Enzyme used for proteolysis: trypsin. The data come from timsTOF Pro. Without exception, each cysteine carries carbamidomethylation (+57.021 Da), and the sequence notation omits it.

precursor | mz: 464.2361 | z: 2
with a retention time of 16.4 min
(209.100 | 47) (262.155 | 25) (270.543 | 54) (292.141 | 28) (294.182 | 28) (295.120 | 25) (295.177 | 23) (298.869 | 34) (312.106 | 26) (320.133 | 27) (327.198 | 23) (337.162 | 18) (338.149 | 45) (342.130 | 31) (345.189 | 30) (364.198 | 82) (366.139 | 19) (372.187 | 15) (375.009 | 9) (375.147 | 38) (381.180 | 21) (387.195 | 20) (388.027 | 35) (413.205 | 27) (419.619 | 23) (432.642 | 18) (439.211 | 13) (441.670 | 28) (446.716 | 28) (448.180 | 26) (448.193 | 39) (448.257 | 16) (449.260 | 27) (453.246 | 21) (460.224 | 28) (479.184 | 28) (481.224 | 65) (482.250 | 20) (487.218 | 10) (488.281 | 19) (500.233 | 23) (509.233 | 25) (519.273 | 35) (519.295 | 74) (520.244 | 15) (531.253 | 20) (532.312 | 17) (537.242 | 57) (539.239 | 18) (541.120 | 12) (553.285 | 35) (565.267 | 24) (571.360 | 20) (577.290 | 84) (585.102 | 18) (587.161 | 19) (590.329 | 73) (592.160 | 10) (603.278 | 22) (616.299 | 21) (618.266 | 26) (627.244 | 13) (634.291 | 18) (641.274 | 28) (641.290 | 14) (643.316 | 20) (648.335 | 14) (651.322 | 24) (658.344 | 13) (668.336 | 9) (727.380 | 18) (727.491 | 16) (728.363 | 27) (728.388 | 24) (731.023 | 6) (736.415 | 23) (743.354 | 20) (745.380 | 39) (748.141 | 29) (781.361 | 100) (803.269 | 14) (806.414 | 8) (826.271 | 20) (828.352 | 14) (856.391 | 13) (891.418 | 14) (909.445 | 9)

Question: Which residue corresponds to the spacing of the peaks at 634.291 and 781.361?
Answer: Difference 147.070, in line with phenylalanine (F) (residue mass 147.068).

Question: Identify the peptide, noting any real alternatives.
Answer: AEHAAGPFK (0.99)

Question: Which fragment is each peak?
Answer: {"y2": 294.182, "b3-18": 320.133, "internal HAAG": 337.162, "b3": 338.149, "y7(2+)": 364.198, "y4": 448.257, "y5": 519.295, "b6": 537.242, "y6": 590.329, "b7": 634.291, "y7": 727.380, "b8": 781.361}

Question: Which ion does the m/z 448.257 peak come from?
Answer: Assignment for m/z 448.257: y4, i.e. the last 4 residues (GPFK), charge 1+.